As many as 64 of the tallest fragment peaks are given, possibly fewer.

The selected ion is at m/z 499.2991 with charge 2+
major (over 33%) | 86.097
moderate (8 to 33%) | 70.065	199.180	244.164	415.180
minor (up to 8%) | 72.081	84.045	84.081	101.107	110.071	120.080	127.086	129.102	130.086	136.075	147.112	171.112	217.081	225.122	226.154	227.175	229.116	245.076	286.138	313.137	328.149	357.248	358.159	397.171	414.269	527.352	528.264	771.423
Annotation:
ion	m/z
imm P	70.065
imm E-H2O	84.045
imm K-NH3	84.081
imm L/I	86.097
imm K	101.107
y(1)-H2O	129.102
y(1)-NH3	130.086
y(1)	147.112
internal LG	171.112
a(2)	199.180
internal DE-CO	217.081
y(2)-H2O	226.154
b(2)	227.175
internal ID	229.116
y(2)	244.164
internal DE	245.076
y(3)	357.248
internal IDE	358.159
y(4)	414.269
internal DELG	415.180
y(5)	527.352
y(7)	771.423
Top hit: LIDELGLPK (very high, 99%)
Modified residues: none
Formula: C46H80N10O14
Error: -1.9 ppm
Bond coverage: 6 of 8
Protein match: Serpin A3-8-like (LOC107033900, A0ABM5DGQ6)
Location: 352-360
Organism: Vicugna pacos
Observed mass: 996.584 Da
Stretches of unproven order: D3-E4

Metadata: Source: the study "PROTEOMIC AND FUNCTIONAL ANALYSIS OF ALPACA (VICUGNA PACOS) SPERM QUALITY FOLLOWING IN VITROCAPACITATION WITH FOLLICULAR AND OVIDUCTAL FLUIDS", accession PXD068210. The sample was sourced from Vicugna pacos. The sample: material: follicular fluid; time: preovulatory (7-9 mm follicles). Protease: trypsin. Data were collected with HCD fragmentation on Q Exactive.